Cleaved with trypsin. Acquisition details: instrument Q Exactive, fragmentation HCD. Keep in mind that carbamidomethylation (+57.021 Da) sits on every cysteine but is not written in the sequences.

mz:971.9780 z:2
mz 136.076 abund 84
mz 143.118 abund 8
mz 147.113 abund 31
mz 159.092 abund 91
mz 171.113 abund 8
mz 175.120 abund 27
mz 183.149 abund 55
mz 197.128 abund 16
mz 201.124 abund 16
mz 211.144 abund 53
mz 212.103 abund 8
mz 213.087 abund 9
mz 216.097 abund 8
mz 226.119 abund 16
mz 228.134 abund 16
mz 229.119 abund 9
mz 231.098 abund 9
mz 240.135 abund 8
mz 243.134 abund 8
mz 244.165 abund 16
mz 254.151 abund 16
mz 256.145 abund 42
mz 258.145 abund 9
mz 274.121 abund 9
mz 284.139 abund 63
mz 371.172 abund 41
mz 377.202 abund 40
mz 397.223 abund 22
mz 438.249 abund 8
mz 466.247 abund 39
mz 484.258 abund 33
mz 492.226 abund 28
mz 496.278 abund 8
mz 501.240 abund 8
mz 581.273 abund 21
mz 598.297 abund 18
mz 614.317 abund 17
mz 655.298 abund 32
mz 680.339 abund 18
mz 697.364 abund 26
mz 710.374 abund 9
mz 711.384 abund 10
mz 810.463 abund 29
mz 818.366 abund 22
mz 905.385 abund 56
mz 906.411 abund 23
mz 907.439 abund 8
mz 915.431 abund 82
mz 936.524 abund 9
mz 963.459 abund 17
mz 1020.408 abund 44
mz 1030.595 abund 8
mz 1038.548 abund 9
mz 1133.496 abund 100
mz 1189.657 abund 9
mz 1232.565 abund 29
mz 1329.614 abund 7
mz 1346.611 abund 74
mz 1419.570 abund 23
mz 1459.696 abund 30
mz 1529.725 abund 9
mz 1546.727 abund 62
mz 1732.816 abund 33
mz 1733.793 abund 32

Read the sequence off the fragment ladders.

The uncharged mass of the precursor at m/z 971.9780 (2+) is 1941.941 Da.

Series: y; read from: C-terminus; start: water plus a proton (19.018):
y1 147.113: +128.095 = K
y3 377.202: +230.089 = a mass that would fit E + T, or M + V
y4 492.226: +115.024 = D
y5 655.298: +163.072 = Y
y6 818.366: +163.068 = Y
y7 905.385: +87.019 = S
y8 1020.408: +115.023 = D
y9 1133.496: +113.088 = L/I
y10 1232.565: +99.069 = V
y11 1346.611: +114.046 = N
y12 1459.696: +113.085 = L/I
y13 1546.727: +87.031 = S
y14 1732.816: +186.089 = W
From the last y ion up to MH+: 210.13 = a mass that would fit L/I + P

b series, N-terminal end first, starting from the mass of a proton (1.007):
b2 211.144: +210.137 = a mass that would fit L/I + P
b3 397.223: +186.079 = W
b4 484.258: +87.035 = S
b6 711.384: +227.126 = a mass that would fit A + R, or L/I + N, or Q + V
b7 810.463: +99.079 = V

That gives [210.137]WSLNVLDSYYD[230.089]K; these steps do not settle the rest. Each L may be isoleucine.

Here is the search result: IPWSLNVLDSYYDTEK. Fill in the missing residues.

210.137 Da is IP, whose residues add up to 210.137.
230.089 Da is TE, whose residues add up to 230.090.
The whole peptide comes to 1941.936 Da, against 1941.941 measured.

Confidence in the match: near certain
Labelled peaks:
147.113 → y1
377.202 → y3
492.226 → y4
655.298 → y5
818.366 → y6
905.385 → y7
1020.408 → y8
1133.496 → y9
1232.565 → y10
1346.611 → y11
1459.696 → y12
1546.727 → y13
1732.816 → y14
915.431 → y15 2+
211.144 → b2
397.223 → b3
484.258 → b4
711.384 → b6
810.463 → b7
1038.548 → b9
258.145 → y2-H2O
466.247 → b4-H2O
183.149 → a2
963.459 → parent-NH3 2+
201.124 → internal SL
213.087 → internal TE-H2O
228.134 → internal LN
229.119 → internal LD
231.098 → internal TE
256.145 → internal PW-CO
274.121 → internal WS
284.139 → internal PW
371.172 → internal PWS
598.297 → internal PWSLN
697.364 → internal PWSLNV
136.076 → imm Y
159.092 → imm W